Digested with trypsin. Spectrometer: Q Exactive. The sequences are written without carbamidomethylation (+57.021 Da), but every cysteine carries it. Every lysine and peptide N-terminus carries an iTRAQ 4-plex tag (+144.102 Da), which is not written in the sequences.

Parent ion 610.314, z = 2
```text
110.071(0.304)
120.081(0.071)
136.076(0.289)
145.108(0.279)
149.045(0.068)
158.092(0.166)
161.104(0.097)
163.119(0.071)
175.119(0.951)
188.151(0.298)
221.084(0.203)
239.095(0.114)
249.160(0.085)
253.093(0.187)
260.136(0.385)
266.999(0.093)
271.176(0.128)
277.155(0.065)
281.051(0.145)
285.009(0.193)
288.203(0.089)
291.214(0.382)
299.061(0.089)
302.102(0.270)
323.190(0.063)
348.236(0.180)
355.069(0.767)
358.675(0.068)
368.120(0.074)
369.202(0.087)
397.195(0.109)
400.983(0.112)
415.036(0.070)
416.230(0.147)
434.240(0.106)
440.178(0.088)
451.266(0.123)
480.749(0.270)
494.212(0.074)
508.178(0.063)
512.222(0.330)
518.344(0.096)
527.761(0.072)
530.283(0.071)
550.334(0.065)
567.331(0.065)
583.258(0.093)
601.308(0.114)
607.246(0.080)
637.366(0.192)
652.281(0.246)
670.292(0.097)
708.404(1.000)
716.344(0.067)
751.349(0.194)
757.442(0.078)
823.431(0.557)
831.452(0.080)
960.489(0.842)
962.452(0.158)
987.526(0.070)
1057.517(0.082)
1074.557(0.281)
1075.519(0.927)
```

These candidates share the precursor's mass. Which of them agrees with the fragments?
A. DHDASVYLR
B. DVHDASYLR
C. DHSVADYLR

Pick A, DHDASVYLR. Matched b and y ions: 14 for A, 6 for B and 8 for C.

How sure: 0.99
Annotation: 110.071 -> imm. H, 136.076 -> imm. Y, 145.108 -> cleaved tag, 158.092 -> y1-NH3+, 175.119 -> y1+, 249.160 -> int(YL-CO), 253.093 -> int(HD), 260.136 -> b1+, 271.176 -> y2-NH3+, 277.155 -> int(YL), 288.203 -> y2+, 369.202 -> a2+, 397.195 -> b2+, 434.240 -> y3-NH3+, 451.266 -> y3+, 480.749 -> y8++, 494.212 -> b3-H2O+, 512.222 -> b3+, 550.334 -> y4+, 583.258 -> b4+, 601.308 -> precursor-H2O++, 637.366 -> y5+, 652.281 -> b5-H2O+, 670.292 -> b5+, 708.404 -> y6+, 751.349 -> b6-H2O+, 823.431 -> y7+, 960.489 -> y8+